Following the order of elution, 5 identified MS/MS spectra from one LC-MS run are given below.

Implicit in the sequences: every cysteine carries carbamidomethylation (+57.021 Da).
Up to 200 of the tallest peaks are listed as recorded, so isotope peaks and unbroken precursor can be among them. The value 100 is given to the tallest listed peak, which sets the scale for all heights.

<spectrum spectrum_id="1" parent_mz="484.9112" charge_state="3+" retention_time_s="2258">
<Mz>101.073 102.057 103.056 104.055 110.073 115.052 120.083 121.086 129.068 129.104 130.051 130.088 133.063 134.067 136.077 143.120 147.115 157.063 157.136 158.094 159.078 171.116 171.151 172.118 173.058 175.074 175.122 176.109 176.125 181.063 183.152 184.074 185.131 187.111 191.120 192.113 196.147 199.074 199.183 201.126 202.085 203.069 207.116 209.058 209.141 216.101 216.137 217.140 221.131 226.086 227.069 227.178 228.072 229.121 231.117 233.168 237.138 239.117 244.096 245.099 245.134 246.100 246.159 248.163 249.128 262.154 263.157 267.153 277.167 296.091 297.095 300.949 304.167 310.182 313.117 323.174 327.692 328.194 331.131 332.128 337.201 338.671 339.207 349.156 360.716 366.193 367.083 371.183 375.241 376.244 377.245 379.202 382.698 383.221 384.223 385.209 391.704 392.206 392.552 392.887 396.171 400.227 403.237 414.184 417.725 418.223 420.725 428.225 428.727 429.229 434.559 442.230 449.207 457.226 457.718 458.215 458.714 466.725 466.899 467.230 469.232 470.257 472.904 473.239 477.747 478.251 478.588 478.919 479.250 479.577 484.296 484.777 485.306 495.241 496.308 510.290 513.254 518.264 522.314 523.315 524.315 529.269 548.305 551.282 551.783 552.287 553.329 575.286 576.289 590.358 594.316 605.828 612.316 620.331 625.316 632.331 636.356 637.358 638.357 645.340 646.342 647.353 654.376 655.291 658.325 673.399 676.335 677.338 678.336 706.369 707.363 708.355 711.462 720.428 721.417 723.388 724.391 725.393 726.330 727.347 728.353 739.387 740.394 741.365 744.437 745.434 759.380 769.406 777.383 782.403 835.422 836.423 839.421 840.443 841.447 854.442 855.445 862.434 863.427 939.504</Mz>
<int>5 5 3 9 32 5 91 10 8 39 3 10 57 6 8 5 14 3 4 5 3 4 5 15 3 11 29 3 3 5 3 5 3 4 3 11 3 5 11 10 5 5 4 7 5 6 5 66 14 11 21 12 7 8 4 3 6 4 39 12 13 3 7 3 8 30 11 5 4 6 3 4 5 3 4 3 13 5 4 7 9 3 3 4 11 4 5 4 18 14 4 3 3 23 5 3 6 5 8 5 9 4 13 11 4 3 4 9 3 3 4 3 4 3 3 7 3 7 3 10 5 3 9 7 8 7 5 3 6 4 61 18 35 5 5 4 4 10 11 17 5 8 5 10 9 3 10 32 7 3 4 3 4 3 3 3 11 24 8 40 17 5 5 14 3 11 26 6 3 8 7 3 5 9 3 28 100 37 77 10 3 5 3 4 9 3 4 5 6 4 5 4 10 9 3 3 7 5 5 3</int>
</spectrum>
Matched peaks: [(102.057, "imm E"), (120.083, "imm F"), (121.086, "imm F M+1"), (158.094, "y1-NH3"), (173.058, "b2"), (175.122, "y1"), (176.125, "y1 M+1"), (304.167, "y2"), (338.671, "b6++"), (400.227, "b4"), (403.237, "y3"), (518.264, "y4"), (529.269, "b5"), (575.286, "y5"), (576.289, "y5 M+1"), (632.331, "y11-NH3++"), (658.325, "b6-H2O"), (676.335, "b6"), (677.338, "b6 M+1"), (678.336, "b6 M+2"), (759.380, "b7-H2O"), (777.383, "b7")]
Putative peptide: DGKVEFTTGDVER
Confidence in the match: secure, 99%
Calculated mass: 1451.6892 Da
Bonds covered: 10 of 12
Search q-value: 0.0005
Observed mass: 1451.712 Da
Likely co-fragmented peptide: DQSNFLSR (2+), giving b2 244.096, y2 262.154, b3 331.131, y3 375.241, y4 522.314, y5 636.356, y6 723.388

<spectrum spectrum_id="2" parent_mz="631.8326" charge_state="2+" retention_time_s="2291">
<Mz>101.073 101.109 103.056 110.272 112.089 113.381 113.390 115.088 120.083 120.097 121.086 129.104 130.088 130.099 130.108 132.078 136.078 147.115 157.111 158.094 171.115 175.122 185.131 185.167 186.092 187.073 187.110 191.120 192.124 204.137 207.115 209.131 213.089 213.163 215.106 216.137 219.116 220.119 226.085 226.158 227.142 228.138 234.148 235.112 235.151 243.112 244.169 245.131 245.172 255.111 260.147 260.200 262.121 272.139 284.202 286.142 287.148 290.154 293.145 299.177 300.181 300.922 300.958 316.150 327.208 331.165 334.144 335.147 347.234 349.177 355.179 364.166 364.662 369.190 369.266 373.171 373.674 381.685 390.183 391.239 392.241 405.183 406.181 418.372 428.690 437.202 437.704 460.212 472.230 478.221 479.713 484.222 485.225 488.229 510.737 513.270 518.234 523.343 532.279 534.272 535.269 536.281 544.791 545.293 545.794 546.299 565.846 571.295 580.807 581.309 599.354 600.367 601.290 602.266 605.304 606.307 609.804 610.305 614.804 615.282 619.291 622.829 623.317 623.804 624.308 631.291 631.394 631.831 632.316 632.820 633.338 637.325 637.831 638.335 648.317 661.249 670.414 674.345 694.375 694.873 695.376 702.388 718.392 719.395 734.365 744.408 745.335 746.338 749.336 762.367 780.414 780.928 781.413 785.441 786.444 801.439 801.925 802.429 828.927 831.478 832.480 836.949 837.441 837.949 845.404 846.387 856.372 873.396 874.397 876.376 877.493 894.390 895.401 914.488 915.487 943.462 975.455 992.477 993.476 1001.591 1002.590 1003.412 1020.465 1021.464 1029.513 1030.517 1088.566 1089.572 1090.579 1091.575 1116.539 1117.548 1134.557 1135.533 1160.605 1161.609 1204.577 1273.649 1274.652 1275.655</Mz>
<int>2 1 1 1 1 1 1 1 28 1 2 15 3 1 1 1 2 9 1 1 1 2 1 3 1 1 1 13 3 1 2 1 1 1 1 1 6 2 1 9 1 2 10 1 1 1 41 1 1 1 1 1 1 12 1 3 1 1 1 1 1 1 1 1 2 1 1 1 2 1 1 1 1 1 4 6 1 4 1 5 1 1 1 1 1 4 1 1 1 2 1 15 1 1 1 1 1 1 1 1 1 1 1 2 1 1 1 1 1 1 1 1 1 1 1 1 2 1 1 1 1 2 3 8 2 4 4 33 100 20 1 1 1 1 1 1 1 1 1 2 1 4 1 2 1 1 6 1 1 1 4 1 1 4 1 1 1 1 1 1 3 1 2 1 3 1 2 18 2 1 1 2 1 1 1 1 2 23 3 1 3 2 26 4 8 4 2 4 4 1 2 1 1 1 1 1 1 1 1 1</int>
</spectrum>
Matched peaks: [(101.109, "imm K"), (112.089, "imm R-NH3"), (120.083, "imm F"), (121.086, "imm F M+1"), (129.104, "y1-H2O"), (130.088, "y1-NH3"), (130.108, "y1-H2O M+1"), (147.115, "y1"), (216.137, "y2-H2O"), (234.148, "y2"), (235.151, "y2 M+1"), (331.165, "y3-H2O"), (349.177, "y3"), (369.266, "b3"), (460.212, "y4-H2O"), (478.221, "y4"), (523.343, "b5"), (622.829, "parent-H2O++"), (623.317, "parent-NH3++"), (631.831, "parent++"), (670.414, "b6"), (785.441, "b7"), (786.444, "b7 M+1"), (894.390, "y8"), (895.401, "y8 M+1"), (914.488, "b8"), (915.487, "b8 M+1"), (1029.513, "b9"), (1030.517, "b9 M+1"), (1116.539, "b10"), (1117.548, "b10 M+1")]
Putative peptide: RVLPGFDEDSK
Confidence in the match: secure, 99%
Calculated mass: 1261.6303 Da
Bonds covered: 7 of 10
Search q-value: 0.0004
Observed mass: 1261.651 Da
Likely co-fragmented peptide: MKGIILAGGSGTR (2+), giving y1 175.122, b2 260.147, y6 534.272, y7 605.304, y8 718.392, y9 831.478, y11 1001.591

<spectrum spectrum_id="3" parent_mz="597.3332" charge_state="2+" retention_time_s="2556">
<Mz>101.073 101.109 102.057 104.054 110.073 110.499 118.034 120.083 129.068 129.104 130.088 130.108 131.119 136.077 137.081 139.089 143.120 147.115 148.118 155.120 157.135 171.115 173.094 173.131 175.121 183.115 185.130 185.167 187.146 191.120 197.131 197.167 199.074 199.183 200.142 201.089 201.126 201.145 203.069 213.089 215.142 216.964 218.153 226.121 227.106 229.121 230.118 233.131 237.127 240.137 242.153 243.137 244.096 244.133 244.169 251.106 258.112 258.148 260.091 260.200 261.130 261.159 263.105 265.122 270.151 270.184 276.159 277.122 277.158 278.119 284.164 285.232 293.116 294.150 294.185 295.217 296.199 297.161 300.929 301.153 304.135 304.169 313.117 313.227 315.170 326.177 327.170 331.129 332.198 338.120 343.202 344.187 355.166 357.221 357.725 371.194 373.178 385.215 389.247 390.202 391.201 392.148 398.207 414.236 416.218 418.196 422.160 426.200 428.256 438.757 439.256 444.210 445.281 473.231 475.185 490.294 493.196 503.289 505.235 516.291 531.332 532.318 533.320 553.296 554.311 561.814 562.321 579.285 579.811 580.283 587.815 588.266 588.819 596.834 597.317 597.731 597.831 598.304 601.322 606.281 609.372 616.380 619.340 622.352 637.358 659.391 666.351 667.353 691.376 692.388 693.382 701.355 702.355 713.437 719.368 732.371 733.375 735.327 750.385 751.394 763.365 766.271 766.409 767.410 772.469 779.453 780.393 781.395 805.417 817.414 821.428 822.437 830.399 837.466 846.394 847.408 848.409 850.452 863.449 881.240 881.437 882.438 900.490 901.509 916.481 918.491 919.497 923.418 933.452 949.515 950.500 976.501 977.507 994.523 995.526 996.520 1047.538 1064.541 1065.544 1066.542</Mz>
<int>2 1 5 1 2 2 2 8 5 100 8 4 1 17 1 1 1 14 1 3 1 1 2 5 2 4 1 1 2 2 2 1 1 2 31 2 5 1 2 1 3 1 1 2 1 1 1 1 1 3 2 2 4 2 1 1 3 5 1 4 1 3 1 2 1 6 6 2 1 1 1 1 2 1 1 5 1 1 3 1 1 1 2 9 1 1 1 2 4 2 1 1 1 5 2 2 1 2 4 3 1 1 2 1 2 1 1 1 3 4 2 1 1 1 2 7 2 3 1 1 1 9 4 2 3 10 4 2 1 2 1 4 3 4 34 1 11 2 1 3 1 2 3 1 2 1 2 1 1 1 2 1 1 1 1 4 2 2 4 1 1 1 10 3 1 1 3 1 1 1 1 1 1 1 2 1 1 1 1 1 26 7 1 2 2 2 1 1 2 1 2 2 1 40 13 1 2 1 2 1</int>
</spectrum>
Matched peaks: [(101.109, "imm K"), (102.057, "imm E"), (120.083, "imm F"), (129.104, "y1-H2O"), (130.088, "y1-NH3"), (130.108, "y1-H2O M+1"), (147.115, "y1"), (148.118, "y1 M+1"), (183.115, "b2-NH3"), (200.142, "b2"), (201.145, "b2 M+1"), (258.148, "y2-H2O"), (276.159, "y2"), (285.232, "a3"), (295.217, "b3-H2O"), (296.199, "b3-NH3"), (313.227, "b3"), (326.177, "internal ETL-H2O"), (344.187, "internal ETL"), (357.221, "internal KID"), (389.247, "y3"), (392.148, "internal DFE"), (428.256, "b4"), (473.231, "internal ETLE"), (490.294, "y4"), (493.196, "internal DFET"), (505.235, "internal IDFE"), (553.296, "y9-NH3++"), (561.814, "y9++"), (562.321, "y9++ M+1"), (588.819, "parent-NH3++"), (601.322, "y5-H2O"), (619.340, "y5"), (766.409, "y6"), (767.410, "y6 M+1"), (805.417, "b7"), (881.437, "y7"), (882.438, "y7 M+1"), (900.490, "b8-H2O"), (994.523, "y8"), (995.526, "y8 M+1"), (996.520, "y8 M+2")]
Putative peptide: AKIDFETLEK
Confidence in the match: secure, 99%
Calculated mass: 1192.6340 Da
Bonds covered: 9 of 9
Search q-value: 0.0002
Observed mass: 1192.652 Da

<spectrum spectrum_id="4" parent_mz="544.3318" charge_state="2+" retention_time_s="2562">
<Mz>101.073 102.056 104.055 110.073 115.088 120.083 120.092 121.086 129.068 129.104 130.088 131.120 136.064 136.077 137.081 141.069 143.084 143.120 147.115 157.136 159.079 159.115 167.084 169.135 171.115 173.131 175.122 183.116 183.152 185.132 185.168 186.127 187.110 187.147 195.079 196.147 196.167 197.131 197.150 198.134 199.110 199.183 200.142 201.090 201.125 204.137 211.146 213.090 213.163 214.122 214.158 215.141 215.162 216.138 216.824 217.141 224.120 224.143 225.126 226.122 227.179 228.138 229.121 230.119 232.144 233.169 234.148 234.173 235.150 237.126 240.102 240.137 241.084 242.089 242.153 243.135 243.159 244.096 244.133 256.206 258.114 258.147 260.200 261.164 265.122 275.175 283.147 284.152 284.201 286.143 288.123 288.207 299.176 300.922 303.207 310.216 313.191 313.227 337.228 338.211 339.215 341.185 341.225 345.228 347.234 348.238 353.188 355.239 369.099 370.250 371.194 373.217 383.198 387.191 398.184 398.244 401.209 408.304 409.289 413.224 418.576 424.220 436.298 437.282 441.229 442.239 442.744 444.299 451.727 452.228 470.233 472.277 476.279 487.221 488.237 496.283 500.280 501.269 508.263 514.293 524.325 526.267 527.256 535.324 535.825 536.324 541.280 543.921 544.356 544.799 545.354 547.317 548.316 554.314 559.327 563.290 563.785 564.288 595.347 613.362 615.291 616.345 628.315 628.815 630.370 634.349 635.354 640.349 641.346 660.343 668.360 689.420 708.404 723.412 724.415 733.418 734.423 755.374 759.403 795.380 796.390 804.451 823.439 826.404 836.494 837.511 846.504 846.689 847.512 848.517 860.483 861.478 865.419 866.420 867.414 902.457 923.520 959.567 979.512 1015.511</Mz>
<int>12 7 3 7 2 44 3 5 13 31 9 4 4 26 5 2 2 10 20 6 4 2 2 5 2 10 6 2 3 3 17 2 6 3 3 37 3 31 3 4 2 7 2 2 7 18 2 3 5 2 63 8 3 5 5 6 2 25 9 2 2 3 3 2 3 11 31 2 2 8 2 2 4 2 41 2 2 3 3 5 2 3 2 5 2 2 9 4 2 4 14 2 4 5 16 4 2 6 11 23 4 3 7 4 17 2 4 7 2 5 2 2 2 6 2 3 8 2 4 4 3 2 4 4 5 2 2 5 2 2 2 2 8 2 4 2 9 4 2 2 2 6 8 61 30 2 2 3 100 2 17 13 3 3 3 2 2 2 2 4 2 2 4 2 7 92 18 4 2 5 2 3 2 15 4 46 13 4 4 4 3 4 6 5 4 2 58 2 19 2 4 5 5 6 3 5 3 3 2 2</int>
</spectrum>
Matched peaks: [(101.073, "a1"), (102.056, "imm E"), (129.104, "y1-H2O"), (130.088, "y1-NH3"), (141.069, "internal SA-H2O"), (147.115, "y1"), (159.079, "internal SA"), (159.115, "internal VS-CO"), (173.131, "internal IS-CO"), (183.116, "internal IS-H2O"), (185.168, "internal LV-CO"), (187.110, "internal VS"), (199.183, "internal IL-CO"), (201.090, "internal AE"), (201.125, "internal IS"), (213.163, "internal LV"), (214.158, "a2"), (215.141, "internal EI-CO"), (215.162, "a2 M+1"), (216.138, "y2-H2O"), (224.143, "b2-H2O"), (225.126, "b2-NH3"), (227.179, "internal IL"), (234.148, "y2"), (235.150, "y2 M+1"), (240.137, "internal VSA-H2O"), (242.153, "b2"), (243.135, "internal EI"), (243.159, "b2 M+1"), (258.147, "internal VSA"), (288.123, "internal SAE"), (337.228, "b3-H2O"), (338.211, "b3-NH3"), (339.215, "b3-NH3 M+1"), (347.234, "y3"), (348.238, "y3 M+1"), (355.239, "b3"), (387.191, "internal VSAE"), (401.209, "internal SAEI"), (436.298, "b4-H2O"), (437.282, "b4-NH3"), (476.279, "y4"), (535.324, "parent-H2O++"), (535.825, "parent-H2O++ M+1"), (536.324, "parent-H2O++ M+2"), (547.317, "y5"), (548.316, "y5 M+1"), (616.345, "y6-H2O"), (634.349, "y6"), (635.354, "y6 M+1"), (723.412, "b7-H2O"), (724.415, "b7-H2O M+1"), (733.418, "y7"), (734.423, "y7 M+1"), (836.494, "b8-H2O"), (846.504, "y8"), (847.512, "y8 M+1"), (848.517, "y8 M+2")]
Putative peptide: QILVSAEISK
Confidence in the match: secure, 99%
Calculated mass: 1086.6285 Da
Bonds covered: 8 of 9
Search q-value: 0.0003
Observed mass: 1086.649 Da

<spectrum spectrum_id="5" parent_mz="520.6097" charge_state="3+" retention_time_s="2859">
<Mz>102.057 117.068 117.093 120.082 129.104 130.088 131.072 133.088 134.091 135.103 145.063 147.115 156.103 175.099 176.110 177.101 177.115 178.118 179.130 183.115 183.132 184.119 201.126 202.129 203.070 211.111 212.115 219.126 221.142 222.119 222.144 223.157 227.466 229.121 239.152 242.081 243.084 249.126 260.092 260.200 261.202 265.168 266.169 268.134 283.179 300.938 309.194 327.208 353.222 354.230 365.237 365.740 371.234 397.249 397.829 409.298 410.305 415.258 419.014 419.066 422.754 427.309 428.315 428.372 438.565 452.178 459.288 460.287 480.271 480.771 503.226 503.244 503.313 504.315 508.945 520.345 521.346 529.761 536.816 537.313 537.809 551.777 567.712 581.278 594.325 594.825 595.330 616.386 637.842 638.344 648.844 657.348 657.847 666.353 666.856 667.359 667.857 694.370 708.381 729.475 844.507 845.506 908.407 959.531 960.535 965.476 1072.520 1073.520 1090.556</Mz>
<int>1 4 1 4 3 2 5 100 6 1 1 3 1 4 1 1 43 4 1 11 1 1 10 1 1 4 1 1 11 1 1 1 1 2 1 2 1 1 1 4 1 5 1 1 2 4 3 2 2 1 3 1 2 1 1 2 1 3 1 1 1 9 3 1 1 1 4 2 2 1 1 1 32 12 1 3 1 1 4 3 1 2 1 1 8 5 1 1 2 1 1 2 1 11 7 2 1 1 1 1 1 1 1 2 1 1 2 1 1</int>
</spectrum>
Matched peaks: [(102.057, "a1"), (129.104, "y1-H2O"), (130.088, "y1-NH3"), (147.115, "y1"), (201.126, "a2"), (202.129, "a2 M+1"), (211.111, "b2-H2O"), (212.115, "b2-H2O M+1"), (229.121, "b2"), (260.200, "y2"), (261.202, "y2 M+1"), (268.134, "b3-H2O"), (365.237, "y6++"), (365.740, "y6++ M+1"), (371.234, "y3-H2O"), (422.754, "y7++"), (480.271, "y8++"), (480.771, "y8++ M+1"), (536.816, "y9++"), (537.313, "y9++ M+1"), (594.325, "y10++"), (594.825, "y10++ M+1"), (595.330, "y10++ M+2"), (616.386, "y5"), (637.842, "y11++"), (638.344, "y11++ M+1"), (657.348, "y12-H2O++"), (657.847, "y12-H2O++ M+1"), (666.353, "y12++"), (666.856, "y12++ M+1"), (667.359, "y12++ M+2"), (667.857, "y12++ M+3"), (729.475, "y6"), (844.507, "y7"), (845.506, "y7 M+1"), (959.531, "y8"), (960.535, "y8 M+1")]
Putative peptide: EVGSDLDDIRAELK
Confidence in the match: secure, 99%
Calculated mass: 1558.7839 Da
Bonds covered: 10 of 13
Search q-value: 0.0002
Observed mass: 1558.807 Da

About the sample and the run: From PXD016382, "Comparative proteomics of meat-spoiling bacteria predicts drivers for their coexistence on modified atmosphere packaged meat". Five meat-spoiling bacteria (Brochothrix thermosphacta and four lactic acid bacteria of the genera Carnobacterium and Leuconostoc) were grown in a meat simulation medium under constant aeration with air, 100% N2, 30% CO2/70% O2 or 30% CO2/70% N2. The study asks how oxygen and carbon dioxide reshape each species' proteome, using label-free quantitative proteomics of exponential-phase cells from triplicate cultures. Sample conditions: material: bacterial cells; medium: meat simulation medium; time: exponential growth phase. Proteins were subjected to digestion with trypsin. The measurements used Q Exactive HF-X as the mass spectrometer and HCD for fragmentation.